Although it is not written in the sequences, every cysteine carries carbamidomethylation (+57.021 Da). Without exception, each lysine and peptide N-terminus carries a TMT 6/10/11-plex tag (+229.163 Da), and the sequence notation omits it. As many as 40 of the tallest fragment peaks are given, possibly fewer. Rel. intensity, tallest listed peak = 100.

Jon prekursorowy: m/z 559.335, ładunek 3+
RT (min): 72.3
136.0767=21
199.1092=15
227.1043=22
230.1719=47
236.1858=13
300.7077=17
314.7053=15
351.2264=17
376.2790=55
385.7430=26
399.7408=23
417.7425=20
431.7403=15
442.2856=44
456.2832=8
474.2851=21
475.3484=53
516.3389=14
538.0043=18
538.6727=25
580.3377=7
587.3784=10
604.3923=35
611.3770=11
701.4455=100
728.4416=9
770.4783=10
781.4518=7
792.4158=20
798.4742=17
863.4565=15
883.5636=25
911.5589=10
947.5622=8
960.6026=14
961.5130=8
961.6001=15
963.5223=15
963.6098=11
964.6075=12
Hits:
#1 RIEM[Oxidation]SIPEVK - very strong
Modifications: oxidation on M4
Calculated monoisotopic mass: 1674.9744 Da
Matched intensity: 46%
Bonds covered: 6 of 9
Order taken from the database: R1-E3, M4-S5
What each peak is:
y1 +K: 376.2790
y2 +V: 475.3484
y3 +E: 604.3923
y4 +P: 701.4455
y4++: 351.2264
b3++ +RIE: 314.7053
b5++ +M[Oxidation]S: 431.7403
b3-NH3: 611.3770
b5-CH4SO: 798.4742
b6-CH4SO: 911.5589
p-CH4SO+++: 538.0043
intact tag: 230.1719

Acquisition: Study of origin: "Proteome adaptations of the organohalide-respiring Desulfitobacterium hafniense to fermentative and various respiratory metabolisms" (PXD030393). Species sampled: Desulfitobacterium hafniense DCB-2. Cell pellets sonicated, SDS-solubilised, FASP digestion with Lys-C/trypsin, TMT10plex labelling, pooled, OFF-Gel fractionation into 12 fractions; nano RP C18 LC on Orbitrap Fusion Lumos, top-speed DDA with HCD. Proteins were digested with trypsin. The mass spectrometer used was Orbitrap Fusion Lumos, with HCD as the fragmentation method.